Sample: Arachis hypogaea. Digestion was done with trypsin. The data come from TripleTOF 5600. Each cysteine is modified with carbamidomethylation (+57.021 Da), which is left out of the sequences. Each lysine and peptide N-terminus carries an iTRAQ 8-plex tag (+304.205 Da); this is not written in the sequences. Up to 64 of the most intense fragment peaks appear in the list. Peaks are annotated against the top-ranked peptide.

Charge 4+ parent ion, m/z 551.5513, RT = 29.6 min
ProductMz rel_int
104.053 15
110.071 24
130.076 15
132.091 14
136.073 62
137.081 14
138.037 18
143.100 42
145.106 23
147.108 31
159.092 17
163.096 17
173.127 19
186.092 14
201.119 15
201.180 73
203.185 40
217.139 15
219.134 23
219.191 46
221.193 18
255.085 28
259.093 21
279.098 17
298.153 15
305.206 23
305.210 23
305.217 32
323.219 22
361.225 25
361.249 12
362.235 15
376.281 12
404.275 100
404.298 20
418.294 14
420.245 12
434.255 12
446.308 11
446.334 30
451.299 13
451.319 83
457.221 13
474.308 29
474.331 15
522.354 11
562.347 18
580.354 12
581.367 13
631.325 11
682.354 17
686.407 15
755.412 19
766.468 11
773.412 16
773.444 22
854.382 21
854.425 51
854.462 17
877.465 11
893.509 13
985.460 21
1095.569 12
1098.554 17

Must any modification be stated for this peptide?
No, there is none to report.

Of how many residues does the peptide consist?
14 amino acid residues.

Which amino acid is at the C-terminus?
Residue: lysine (K).

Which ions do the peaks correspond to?
y1 +K (451.319) | y2 +E (580.354) | y5 +QGQ (893.509) | b1 +V (404.275) | b5 (854.425) | b6 +M (985.460) | b7 +I (1098.554) | y2-18 (562.347) | a1 (376.281) | immonium M (104.053) | immonium Y (136.073)

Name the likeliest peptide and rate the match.
VYDGDMIVLQGQEK (99%)

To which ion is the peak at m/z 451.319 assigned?
m/z 451.319 = y1; the last residue (K), charge 1+.